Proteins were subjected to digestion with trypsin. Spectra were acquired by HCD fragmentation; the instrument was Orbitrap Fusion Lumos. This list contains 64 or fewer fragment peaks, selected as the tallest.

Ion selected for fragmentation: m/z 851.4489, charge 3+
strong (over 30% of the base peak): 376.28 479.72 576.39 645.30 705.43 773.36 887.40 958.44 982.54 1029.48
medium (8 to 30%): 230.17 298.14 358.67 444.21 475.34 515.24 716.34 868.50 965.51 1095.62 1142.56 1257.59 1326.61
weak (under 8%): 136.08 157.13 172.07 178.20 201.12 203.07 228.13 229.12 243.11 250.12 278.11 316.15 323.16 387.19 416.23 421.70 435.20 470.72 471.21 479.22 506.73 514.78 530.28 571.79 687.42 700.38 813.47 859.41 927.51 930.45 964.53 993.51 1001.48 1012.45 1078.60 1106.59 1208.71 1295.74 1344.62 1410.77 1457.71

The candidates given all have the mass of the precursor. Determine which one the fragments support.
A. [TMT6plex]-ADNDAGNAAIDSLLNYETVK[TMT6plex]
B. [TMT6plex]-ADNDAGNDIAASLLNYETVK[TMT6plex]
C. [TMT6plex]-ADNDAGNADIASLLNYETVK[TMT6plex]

A - [TMT6plex]-ADNDAGNAAIDSLLNYETVK[TMT6plex]. b and y ions with a match: 22 for A, 18 for B and 19 for C.

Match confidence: 99%
Matched peaks:
* 136.08 = imm. Y
* 172.07 = internal GN
* 201.12 = internal SL
* 203.07 = internal DS
* 228.13 = internal LN
* 229.12 = internal ID
* 230.17 = intact tag
* 243.11 = internal AGN
* 250.12 = internal NY-28
* 278.11 = internal NY
* 298.14 = internal IDS-18
* 316.15 = internal IDS
* 376.28 = y_1
* 387.19 = internal AIDS
* 416.23 = b_2
* 475.34 = y_2
* 530.28 = b_3
* 576.39 = y_3
* 645.30 = b_4
* 687.42 = y_4-18
* 705.43 = y_4
* 716.34 = b_5
* 773.36 = b_6
* 859.41 = a_7
* 868.50 = y_5
* 887.40 = b_7
* 930.45 = a_8
* 958.44 = b_8
* 964.53 = y_6-18
* 965.51 = y_6-17
* 982.54 = y_6
* 1001.48 = a_9
* 1012.45 = b_9-17
* 1029.48 = b_9
* 1078.60 = y_7-17
* 1095.62 = y_7
* 1142.56 = b_10
* 1208.71 = y_8
* 1257.59 = b_11
* 1295.74 = y_9
* 1326.61 = b_12-18
* 1344.62 = b_12
* 1410.77 = y_10
* 1457.71 = b_13